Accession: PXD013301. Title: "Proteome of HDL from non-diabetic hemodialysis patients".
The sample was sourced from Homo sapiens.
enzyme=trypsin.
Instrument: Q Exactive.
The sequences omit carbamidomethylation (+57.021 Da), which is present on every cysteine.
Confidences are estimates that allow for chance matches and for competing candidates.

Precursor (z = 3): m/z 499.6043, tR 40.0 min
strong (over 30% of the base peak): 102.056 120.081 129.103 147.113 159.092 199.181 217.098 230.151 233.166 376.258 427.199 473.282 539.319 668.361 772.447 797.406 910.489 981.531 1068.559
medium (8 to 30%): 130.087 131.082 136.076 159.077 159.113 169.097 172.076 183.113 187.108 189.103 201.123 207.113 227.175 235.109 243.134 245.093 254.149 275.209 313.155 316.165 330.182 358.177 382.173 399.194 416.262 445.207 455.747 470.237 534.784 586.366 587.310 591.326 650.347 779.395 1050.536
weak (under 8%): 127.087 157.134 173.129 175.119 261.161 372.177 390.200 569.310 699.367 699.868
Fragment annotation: y1 (147.113), y2 (275.209), y3 (376.258), y4 (539.319), y5 (668.361), y6 (797.406), y7 (910.489), y7(2+) (455.747), y8 (981.531), y9 (1068.559), y9(2+) (534.784), y10(2+) (591.326), y12(2+) (699.367), b2 (169.097), b3 (316.165), y1-18 (129.103), y1-17 (130.087), y4-18(2+) (261.161), y5-18 (650.347), y6-18 (779.395), y6-18(2+) (390.200), y9-18 (1050.536), b6-18 (569.310), int(SA-28) (131.082), int(SA) (159.077), int(LS-28) (173.129), int(LS-18) (183.113), int(S(-18.01)F-28) (189.103), int(LS) (201.123), int(S(-18.01)F) (217.098), int(TK) (230.151), int(LE) (243.134), int(S(-18.01)FL) (330.182), int(LEE) (372.177), immonium E (102.056), immonium F (120.081), immonium Y (136.076), y12(2+) iso1 (699.868)
Ranked matches:
1. VS(-18.01)FLSALEEYTKK, favoured
Observed mass: 1495.791 Da